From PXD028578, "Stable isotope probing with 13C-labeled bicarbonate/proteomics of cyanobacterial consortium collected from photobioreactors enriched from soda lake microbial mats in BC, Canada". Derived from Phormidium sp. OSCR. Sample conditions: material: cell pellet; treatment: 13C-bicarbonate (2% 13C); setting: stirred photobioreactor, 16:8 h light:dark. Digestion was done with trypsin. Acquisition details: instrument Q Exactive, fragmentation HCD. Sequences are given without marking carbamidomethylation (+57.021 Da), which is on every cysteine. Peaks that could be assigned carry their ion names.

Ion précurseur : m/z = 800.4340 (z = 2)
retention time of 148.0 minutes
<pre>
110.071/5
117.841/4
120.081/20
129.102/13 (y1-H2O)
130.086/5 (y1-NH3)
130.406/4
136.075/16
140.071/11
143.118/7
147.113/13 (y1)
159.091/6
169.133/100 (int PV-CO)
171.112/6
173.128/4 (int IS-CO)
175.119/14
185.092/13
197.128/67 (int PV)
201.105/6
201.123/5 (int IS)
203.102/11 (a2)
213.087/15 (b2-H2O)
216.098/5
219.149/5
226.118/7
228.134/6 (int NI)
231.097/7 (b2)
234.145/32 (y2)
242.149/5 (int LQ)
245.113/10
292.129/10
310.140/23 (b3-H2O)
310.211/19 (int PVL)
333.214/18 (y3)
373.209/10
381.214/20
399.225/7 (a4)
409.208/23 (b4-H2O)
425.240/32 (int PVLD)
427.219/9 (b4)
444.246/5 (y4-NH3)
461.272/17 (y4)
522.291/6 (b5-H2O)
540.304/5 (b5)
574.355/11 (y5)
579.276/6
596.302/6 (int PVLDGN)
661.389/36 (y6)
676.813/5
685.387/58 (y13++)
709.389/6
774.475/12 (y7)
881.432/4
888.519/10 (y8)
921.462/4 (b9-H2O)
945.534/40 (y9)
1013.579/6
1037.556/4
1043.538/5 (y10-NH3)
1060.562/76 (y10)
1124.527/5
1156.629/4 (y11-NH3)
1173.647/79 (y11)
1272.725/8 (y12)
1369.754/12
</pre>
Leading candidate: ETPVLDGNISLQVSK
Confidence: confident
Also possible: -
Formula: C69H118N18O25
Mass error: +1.2 ppm
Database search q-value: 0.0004
Measured neutral mass: 1598.853 Da
Residues whose order the peaks leave open: E1-T2